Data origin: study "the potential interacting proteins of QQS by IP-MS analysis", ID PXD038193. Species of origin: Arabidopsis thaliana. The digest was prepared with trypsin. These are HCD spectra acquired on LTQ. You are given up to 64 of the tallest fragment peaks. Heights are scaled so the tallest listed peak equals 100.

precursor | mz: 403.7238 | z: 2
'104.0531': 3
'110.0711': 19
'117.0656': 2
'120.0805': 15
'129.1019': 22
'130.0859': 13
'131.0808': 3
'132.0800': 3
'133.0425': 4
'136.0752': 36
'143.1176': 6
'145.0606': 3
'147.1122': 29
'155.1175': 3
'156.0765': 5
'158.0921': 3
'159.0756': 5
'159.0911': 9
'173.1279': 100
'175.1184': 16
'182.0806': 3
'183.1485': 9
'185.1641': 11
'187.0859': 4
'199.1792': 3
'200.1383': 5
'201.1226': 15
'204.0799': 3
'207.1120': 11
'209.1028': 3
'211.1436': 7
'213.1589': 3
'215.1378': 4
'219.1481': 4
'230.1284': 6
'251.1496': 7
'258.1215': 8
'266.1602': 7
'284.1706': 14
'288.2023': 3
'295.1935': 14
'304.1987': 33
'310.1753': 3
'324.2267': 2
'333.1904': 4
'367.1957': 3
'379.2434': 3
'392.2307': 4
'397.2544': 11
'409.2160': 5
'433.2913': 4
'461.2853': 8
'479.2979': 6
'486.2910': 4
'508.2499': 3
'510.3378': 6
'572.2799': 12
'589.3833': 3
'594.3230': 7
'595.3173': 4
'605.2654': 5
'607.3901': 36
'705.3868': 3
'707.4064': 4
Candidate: TGTTWLK 85%
Elemental formula: C37H59N9O11
Calculated mass: 805.4334 Da
Mass error: -0.4 ppm
Matched intensity: 14%
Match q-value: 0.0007
Stretches of unproven order: T3-L6
Peak annotations: y1-H2O 129.1019, y1-NH3 130.0859, a2 131.0808, y1 147.1122, b2 159.0756, imm(W) 159.0911, y6 705.3868